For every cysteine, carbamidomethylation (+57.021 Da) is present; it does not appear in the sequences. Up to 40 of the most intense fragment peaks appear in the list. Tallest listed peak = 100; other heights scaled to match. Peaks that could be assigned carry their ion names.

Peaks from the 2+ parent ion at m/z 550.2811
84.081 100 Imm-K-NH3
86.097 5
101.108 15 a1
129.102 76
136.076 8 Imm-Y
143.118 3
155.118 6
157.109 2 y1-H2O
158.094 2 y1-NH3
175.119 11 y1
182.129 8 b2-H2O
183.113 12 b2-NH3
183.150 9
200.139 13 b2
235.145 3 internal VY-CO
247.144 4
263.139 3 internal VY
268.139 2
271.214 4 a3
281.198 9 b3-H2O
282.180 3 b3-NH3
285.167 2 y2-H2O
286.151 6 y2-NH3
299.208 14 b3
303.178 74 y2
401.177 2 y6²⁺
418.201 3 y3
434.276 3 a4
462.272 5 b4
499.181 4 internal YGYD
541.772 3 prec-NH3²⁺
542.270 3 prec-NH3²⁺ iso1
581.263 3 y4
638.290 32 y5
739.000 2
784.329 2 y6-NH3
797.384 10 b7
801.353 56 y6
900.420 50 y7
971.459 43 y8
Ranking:
#1 KAVYGYDQR, probability 0.99
Mods: none | Formula: C49H74N14O15 | Calculated monoisotopic mass: 1098.5458 Da | Error: +1.7 ppm | Share of listed intensity explained: 83% | Bonds covered: 8 of 8 | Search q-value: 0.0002 | Measured neutral mass: 1098.548 Da

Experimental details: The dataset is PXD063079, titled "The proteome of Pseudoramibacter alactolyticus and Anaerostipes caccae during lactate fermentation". The study covers Anaerostipes caccae and Pseudoramibacter alactolyticus. The sample: material: cells; time: mid-exponential phase. Proteolytic enzyme: trypsin. Acquired on Q Exactive with HCD.